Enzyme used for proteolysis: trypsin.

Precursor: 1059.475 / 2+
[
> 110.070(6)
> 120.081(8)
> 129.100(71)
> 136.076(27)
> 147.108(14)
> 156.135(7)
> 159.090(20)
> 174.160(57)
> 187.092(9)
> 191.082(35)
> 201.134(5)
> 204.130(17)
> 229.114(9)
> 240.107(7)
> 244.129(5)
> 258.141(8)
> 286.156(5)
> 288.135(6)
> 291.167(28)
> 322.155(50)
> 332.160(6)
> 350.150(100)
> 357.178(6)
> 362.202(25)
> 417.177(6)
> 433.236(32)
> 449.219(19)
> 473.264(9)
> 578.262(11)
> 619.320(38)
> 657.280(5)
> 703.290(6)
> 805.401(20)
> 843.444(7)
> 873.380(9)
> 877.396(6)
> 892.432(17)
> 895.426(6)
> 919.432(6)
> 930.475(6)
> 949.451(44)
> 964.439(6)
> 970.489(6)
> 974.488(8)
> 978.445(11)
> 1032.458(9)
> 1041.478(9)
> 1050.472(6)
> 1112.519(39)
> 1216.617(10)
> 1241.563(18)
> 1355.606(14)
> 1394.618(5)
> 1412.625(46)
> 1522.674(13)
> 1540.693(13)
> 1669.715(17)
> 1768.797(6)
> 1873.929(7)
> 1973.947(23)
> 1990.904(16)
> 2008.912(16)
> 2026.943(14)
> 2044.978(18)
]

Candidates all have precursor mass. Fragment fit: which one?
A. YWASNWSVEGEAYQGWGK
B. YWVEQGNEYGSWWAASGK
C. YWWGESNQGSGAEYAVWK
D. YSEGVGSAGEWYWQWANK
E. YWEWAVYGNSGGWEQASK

Candidate B. Per candidate, the matched b and y ions number 2 for A, 17 for B, 2 for C, 0 for D and 4 for E.

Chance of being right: 99%
Ions assigned:
| m/z | ion |
|---|---|
| 136.076 | immonium Y |
| 159.090 | immonium W |
| 286.156 | internal-WV |
| 291.167 | y3+ |
| 322.155 | a2+ |
| 350.150 | b2+ |
| 357.178 | internal-VEQ |
| 362.202 | y4+ |
| 433.236 | y5+ |
| 449.219 | b3+ |
| 578.262 | b4+ |
| 619.320 | y6+ |
| 805.401 | y7+ |
| 892.432 | y8+ |
| 949.451 | y9+ |
| 1050.472 | precursor-H2O++ |
| 1112.519 | y10+ |
| 1241.563 | y11+ |
| 1355.606 | y12+ |
| 1394.618 | y13-H2O+ |
| 1412.625 | y13+ |
| 1522.674 | y14-H2O+ |
| 1540.693 | y14+ |
| 1669.715 | y15+ |
| 1768.797 | y16+ |